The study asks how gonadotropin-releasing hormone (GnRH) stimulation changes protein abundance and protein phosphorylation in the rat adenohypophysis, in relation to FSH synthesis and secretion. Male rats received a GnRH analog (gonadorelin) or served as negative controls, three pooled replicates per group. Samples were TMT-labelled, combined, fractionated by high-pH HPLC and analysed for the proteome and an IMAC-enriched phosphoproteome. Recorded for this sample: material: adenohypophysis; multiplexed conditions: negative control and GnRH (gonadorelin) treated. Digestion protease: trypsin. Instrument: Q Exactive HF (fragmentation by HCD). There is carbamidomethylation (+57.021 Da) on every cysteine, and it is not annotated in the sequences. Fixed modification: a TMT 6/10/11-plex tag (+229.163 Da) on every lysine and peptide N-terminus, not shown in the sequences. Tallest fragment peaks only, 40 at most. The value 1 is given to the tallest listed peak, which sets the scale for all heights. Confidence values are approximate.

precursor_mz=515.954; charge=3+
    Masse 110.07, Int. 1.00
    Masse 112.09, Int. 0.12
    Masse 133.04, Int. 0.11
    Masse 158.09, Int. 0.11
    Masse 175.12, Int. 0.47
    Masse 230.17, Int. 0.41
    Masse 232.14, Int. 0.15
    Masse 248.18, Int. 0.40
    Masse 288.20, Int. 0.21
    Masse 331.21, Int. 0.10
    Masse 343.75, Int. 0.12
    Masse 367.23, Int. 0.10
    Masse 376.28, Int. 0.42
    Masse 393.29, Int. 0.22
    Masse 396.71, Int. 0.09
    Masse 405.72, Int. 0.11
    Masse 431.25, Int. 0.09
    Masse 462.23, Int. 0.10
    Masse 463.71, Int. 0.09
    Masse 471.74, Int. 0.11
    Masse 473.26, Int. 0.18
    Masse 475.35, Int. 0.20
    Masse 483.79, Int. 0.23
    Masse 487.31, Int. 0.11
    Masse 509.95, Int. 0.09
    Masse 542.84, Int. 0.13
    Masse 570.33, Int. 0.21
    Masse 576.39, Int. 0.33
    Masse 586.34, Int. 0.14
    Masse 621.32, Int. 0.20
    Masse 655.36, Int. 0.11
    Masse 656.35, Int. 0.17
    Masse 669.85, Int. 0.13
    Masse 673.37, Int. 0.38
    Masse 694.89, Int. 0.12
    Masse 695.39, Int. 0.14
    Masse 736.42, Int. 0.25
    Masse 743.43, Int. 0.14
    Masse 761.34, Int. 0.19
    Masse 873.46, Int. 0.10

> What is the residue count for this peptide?
Residue count: 9.

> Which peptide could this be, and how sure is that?
1) DQISHCTVK (confidence 0.99)

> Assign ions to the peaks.
- imm. H, 110.07
- imm. C(cam), 133.04
- cleaved tag, 230.17
- y1+, 376.28
- b5-H2O++, 396.71
- b5++, 405.72
- b2+, 473.26
- y2+, 475.35
- precursor-H2O+++, 509.95
- y3+, 576.39
- b3+, 586.34
- b4-H2O+, 655.36
- b4-NH3+, 656.35
- b4+, 673.37
- y4+, 736.42

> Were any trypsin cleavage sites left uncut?
The peptide contains none.

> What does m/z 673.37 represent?
Ion: b4+. m/z: 673.37. Corresponds to the first 4 residues (DQIS), charge 1+.

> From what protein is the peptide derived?
E3 ubiquitin-protein ligase TRIM9 (Trim9, Q91ZY8), residues 351 to 359.

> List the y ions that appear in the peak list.
y1, y2, y3 and y4.